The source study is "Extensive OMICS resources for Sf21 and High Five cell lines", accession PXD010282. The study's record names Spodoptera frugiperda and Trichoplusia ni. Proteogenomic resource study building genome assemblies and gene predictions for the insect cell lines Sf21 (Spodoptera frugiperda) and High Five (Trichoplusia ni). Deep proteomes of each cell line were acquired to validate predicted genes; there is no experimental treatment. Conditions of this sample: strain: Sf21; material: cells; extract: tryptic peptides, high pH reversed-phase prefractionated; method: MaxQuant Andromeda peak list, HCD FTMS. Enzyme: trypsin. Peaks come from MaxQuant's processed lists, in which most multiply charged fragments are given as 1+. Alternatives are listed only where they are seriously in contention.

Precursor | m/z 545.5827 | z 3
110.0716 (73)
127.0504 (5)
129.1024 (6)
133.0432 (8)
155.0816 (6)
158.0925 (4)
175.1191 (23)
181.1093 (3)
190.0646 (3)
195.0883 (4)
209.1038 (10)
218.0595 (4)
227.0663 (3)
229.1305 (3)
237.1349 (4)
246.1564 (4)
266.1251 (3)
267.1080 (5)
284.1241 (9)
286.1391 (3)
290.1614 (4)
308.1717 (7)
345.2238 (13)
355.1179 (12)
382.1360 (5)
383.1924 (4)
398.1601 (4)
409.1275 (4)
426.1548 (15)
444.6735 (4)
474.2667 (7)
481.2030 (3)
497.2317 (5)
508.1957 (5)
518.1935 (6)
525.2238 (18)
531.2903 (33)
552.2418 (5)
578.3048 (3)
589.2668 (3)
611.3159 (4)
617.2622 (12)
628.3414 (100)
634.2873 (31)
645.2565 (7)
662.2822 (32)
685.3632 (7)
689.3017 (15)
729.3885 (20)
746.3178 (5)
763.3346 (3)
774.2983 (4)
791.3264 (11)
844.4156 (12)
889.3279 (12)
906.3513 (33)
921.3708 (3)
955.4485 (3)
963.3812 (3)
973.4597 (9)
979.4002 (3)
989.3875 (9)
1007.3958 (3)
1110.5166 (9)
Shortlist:
1) C(cam)GHAVHEDTPGEVAR (99%)
Mods: carbamidomethylation on C1
Error: -0.3 ppm
Explained intensity: 84%
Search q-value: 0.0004
Protein: Protein phosphatase methylesterase 1 (LOC118278094, A0A2H1X4G4)
Measured neutral mass: 1633.726 Da
Order taken from the database: C1-G2
Assigned peaks:
175.1191: y1
246.1564: y2
345.2238: y3
474.2667: y4
531.2903: y5
628.3414: y6
729.3885: y7
844.4156: y8
973.4597: y9
1110.5166: y10
218.0595: b2
355.1179: b3
426.1548: b4
525.2238: b5
662.2822: b6
791.3264: b7
906.3513: b8
1007.3958: b9
158.0925: y1-17
229.1305: y2-17
611.3159: y6-17
955.4485: y9-18
444.6735: b8-18(2+)
989.3875: b9-18
133.0432: a1
190.0646: a2
398.1601: a4
497.2317: a5
634.2873: a6
763.3346: a7
979.4002: a9
155.0816: internal PG
181.1093: internal HA-28
195.0883: internal GH
209.1038: internal HA
237.1349: internal VH
266.1251: internal GHA
267.1080: internal HE
284.1241: internal PGE
286.1391: internal GEV
308.1717: internal HAV
382.1360: internal HED
383.1924: internal PGEV
481.2030: internal VHED
110.0716: imm H